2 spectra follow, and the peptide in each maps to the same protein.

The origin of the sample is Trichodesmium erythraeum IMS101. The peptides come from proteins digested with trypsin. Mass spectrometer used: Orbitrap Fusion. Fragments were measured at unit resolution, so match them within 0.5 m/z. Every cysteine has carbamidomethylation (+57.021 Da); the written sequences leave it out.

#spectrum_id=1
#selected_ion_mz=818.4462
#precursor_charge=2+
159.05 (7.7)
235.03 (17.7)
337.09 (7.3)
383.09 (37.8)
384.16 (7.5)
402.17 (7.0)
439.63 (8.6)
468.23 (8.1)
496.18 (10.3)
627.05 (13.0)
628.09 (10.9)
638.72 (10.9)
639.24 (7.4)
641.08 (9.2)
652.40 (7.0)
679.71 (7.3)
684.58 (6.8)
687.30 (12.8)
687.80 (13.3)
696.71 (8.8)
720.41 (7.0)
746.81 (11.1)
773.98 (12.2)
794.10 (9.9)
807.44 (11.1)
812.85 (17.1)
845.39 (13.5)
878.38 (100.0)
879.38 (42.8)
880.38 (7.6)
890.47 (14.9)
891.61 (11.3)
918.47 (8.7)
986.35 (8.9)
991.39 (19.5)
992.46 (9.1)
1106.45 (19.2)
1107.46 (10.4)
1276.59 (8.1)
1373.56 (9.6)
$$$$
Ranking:
* YVPGIDIPEHIINR: almost certain, 99%
What each peak is: y3 (402.17); y5 (652.40); y7 (878.38); y7 2+ (439.63); y8 (991.39); y8 2+ (496.18); y9 (1106.45); y11 (1276.59); y11 2+ (638.72); y12 (1373.56); y12 2+ (687.30); b6-H2O (627.05); a2 (235.03); y7 isotope (879.38); y8 isotope (992.46); y9 isotope (1107.46)

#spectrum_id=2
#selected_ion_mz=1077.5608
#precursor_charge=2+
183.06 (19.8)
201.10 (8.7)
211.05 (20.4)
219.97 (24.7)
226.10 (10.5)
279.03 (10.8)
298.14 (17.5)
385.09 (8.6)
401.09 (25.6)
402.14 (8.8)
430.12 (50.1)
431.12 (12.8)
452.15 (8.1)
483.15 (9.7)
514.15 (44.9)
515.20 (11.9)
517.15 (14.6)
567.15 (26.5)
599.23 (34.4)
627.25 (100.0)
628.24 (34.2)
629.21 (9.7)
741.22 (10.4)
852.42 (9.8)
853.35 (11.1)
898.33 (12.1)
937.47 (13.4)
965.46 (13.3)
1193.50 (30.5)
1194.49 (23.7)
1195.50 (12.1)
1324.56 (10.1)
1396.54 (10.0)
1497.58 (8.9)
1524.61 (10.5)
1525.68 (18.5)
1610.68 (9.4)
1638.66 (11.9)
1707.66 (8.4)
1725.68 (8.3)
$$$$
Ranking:
* REDLIPQILDMAEISPISN: almost certain, 99%
What each peak is: y2 (219.97); y4 (430.12); y5 (517.15); b3 (401.09); b4 (514.15); b5 (627.25); b7 (852.42); b8 (965.46); b10 (1193.50); b11 (1324.56); b13 (1524.61); y7-H2O (741.22); a5 (599.23); a8 (937.47); b3 isotope (402.14); y4 isotope (431.12); b4 isotope (515.20); b5 isotope (628.24); b10 isotope (1194.49)

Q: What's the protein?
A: Methylenetetrahydrofolate reductase (Tery_4692, Q10VR8).

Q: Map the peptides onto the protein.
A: YVPGIDIPEHIINR (229-242), REDLIPQILDMAEISPISN (278-296).

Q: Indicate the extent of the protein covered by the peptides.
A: 11% (33 of 296 residues).